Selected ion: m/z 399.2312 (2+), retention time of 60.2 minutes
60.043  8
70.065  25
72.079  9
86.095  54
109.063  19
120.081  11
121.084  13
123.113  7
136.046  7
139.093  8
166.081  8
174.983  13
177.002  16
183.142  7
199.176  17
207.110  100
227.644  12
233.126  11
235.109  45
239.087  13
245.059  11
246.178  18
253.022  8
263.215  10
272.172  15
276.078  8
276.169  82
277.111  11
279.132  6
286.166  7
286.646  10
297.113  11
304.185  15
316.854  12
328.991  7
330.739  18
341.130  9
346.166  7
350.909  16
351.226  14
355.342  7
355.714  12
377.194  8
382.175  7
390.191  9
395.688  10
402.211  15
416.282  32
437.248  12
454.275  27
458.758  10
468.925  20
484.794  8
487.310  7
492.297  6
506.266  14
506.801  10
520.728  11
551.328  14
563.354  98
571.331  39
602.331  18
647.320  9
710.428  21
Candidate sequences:
1. SFFGIVK, fair
Fragment assignments: 246.178 y2+ +VK | 416.282 y4+ +GI | 563.354 y5+ +F | 710.428 y6+ +F | 355.714 y6++ | 235.109 b2+ +SF | 382.175 b3+ +F | 207.110 a2+ | 60.043 imm S | 72.079 imm V | 86.095 imm L/I | 120.081 imm F

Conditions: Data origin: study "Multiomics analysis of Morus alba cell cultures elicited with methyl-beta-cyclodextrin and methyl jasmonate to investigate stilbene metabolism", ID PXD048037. Species of origin: Morus alba. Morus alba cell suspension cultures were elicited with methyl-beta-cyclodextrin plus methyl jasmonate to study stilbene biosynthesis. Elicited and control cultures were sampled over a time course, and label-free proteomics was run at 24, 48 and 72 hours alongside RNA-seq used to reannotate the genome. Sample details: material: suspension culture cells; extract: total protein, phenol extraction, tryptic digest; time: 72 h. For digestion, trypsin was used. The instrument in this experiment was 6550 iFunnel Q-TOF LC/MS; ions were fragmented by CID.